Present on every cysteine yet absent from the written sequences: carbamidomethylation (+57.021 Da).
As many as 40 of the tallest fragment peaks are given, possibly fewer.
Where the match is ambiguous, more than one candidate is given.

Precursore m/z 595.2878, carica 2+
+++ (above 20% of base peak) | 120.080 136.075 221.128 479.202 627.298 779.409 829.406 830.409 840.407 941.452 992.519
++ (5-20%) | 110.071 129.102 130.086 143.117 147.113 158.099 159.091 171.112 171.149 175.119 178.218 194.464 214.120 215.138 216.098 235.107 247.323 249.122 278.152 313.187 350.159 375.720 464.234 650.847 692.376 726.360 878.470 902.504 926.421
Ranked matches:
1. TFTNVYWMK	near certain, 99%
Mods: none | Elemental formula: C57H80N12O14S | Precursor error: -2.3 ppm | Backbone bonds with an ion: 6 of 8 | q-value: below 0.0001 | Protein match: Peptide deformylase, mitochondrial (PDF, Q9HBH1) | Organism: Homo sapiens
Matched peaks:
221.128  a2
941.452  y7
120.080  imm(F)
136.075  imm(Y)
627.298  y4
840.407  y6
129.102  y1-H2O
249.122  b2
147.113  y1
464.234  y3
278.152  y2
214.120  internal NV
159.091  imm(W)
726.360  b6
216.098  internal TN
130.086  y1-NH3
Looks chimeric with: VVNVSSIMSVR/2 at m/z 595.83, with y1 175.119, b3 313.187, y6 692.376, y7 779.409, y8 878.470, y9 992.519

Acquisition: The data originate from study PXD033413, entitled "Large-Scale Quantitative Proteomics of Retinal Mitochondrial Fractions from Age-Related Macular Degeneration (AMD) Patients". The sample material stems from Homo sapiens. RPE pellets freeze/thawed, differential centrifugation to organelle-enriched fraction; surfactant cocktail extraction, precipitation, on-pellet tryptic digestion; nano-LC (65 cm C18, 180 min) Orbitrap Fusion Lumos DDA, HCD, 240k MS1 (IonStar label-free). Experimental condition: material: retinal pigment epithelium, organelle-enriched fraction; clinical group: early AMD (Minnesota Grading System stage 2). The peptides come from proteins digested with trypsin. MS/MS acquired on Orbitrap Fusion Lumos.